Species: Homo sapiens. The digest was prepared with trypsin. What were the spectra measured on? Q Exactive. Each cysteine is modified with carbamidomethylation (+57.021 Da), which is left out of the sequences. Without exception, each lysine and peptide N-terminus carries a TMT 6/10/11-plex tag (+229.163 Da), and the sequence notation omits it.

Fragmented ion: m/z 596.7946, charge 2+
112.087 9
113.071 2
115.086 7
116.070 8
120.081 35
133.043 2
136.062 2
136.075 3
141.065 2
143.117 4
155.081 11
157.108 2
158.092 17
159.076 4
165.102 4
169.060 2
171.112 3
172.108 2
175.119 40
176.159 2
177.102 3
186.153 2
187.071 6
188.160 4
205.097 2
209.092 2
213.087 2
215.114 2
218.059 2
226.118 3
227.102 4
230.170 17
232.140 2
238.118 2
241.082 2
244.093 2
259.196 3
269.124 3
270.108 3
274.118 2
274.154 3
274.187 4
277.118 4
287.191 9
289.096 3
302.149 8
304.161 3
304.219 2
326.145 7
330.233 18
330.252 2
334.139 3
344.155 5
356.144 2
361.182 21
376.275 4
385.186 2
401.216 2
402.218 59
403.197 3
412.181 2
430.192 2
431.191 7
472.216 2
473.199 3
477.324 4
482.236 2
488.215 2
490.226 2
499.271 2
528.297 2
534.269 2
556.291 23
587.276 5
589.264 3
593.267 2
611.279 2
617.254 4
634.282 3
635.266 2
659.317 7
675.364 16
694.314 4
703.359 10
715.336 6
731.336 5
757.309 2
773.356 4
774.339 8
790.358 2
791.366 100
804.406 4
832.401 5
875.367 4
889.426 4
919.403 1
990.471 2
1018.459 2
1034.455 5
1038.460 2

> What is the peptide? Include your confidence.
* GDPGFEGER (99%)

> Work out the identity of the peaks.
y1	175.119
y2	304.161
y3	361.182
y4	490.226
y6	694.314
y7	791.366
b1	287.191
b2	402.218
b3	499.271
b4	556.291
b5	703.359
b6	832.401
b7	889.426
b8	1018.459
y1-H2O	157.108
y1-NH3	158.092
y3-NH3	344.155
y4-H2O	472.216
y4-NH3	473.199
y7-H2O	773.356
y7-NH3	774.339
a1	259.196
a4	528.297
a5	675.364
a6	804.406
a8	990.471
int PG	155.081
int EG-CO	159.076
int EG-H2O	169.060
int GF-CO	177.102
int EG	187.071
int GF	205.097
int DP	213.087
int DPG	270.108
int FE	277.118
int PGF	302.149
int GFE	334.139
int PGFE	431.191
int PGFEG	488.215
int PGFEGE	617.254
imm. R-NH3	112.087
imm. F	120.081
tag ion	230.170